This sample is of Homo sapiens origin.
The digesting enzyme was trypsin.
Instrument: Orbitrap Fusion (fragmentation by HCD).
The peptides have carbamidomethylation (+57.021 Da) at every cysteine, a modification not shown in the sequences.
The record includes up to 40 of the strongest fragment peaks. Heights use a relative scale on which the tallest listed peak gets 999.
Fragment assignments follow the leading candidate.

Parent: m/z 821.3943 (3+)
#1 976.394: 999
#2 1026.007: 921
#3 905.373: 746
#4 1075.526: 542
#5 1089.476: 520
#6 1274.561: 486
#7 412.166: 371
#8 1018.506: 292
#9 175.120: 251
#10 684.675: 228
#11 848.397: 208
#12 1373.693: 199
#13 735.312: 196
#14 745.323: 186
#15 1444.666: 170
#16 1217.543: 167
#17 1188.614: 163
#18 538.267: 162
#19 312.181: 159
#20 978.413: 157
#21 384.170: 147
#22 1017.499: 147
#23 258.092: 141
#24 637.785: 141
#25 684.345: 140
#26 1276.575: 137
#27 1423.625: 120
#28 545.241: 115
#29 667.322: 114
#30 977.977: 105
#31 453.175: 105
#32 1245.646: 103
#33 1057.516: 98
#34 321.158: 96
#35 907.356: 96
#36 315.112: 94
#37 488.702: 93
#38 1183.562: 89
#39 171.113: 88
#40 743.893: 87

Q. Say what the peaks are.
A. 976.394 (y7), 1026.007 (y18^2+), 1075.526 (b11), 1089.476 (y8), 1274.561 (y10), 412.166 (b4), 1018.506 (b10), 175.120 (y1), 848.397 (b8), 1373.693 (b14), 735.312 (b7), 745.323 (y5), 1444.666 (y12), 1217.543 (y9), 1188.614 (b12), 312.181 (y2), 384.170 (a4), 1017.499 (y18-17^2+), 258.092 (PC internal), 637.785 (y10^2+), 545.241 (y8^2+), 453.175 (y6^2+), 1245.646 (b13), 1057.516 (b11-18), 315.112 (GPC internal), 488.702 (y7^2+), 171.113 (LG internal)

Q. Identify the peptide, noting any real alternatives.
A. PGPCPPELGLGLGQLACCCLHR 99%

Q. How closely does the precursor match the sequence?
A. Compared with the calculated m/z (821.3902), the error amounts to +5.0 ppm.